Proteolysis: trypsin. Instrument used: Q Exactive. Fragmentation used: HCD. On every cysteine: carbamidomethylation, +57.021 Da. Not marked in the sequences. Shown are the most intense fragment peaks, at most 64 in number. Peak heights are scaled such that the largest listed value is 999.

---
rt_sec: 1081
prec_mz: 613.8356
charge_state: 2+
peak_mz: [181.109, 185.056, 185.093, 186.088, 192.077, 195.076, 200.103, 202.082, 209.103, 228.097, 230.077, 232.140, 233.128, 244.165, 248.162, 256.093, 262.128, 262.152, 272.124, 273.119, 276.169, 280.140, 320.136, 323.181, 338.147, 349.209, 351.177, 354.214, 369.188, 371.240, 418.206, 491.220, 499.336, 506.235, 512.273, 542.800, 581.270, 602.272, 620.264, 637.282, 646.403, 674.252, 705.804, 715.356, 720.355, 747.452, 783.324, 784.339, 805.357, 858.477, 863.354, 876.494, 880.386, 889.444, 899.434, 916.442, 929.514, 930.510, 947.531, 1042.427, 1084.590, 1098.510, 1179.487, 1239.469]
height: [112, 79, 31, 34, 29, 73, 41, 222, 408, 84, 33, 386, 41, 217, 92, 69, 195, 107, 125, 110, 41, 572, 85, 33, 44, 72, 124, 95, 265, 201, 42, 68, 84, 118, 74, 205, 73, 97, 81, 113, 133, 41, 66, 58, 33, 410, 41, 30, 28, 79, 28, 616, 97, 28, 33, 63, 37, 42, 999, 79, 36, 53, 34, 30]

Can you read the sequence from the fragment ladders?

Neutral precursor mass: 1225.657 Da, from m/z 613.8356 at charge 2+.

y ladder as read from the C-terminus, with water plus a proton (19.018) as the base:
y 371.240: +352.222 = residues left unassigned
y 499.336: +128.096 = K
y 646.403: +147.067 = F
y 747.452: +101.049 = T
y 876.494: +129.042 = E
y 947.531: +71.037 = A
y 1084.590: +137.059 = H
From the last y ion to the intact peptide (MH+): 142.07 = maybe A + A

b ladder as read from the N-terminus, with a proton (1.007) as the base:
b 280.140: +279.133 = residues left unassigned
b 351.177: +71.037 = A
b 581.270: +230.093 = a gap that may be E + T, or M + V (this step gives no order)

From these steps alone: [gap 142.07]HAETFK[gap 352.222].

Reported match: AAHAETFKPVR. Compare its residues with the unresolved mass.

AA accounts for the 142.07 gap (calc. 142.074).
PVR accounts for the 352.222 gap (calc. 352.222).
Its calculated mass is 1225.657 Da, and the precursor gives 1225.657.

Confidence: 99%
Marked peaks:
internal AH-CO	181.11
internal AH	209.10
b3-H2O	262.13
internal FK	276.17
b3	280.14
internal HAE-H2O	320.14
a4	323.18
internal HAE	338.15
b4	351.18
y3-NH3	354.21
y3	371.24
y4	499.34
y9++	542.80
b6	581.27
y5	646.40
y6	747.45
y7-H2O	858.48
y7	876.49
y8-H2O	929.51
y8-NH3	930.51
y8	947.53
y9	1084.59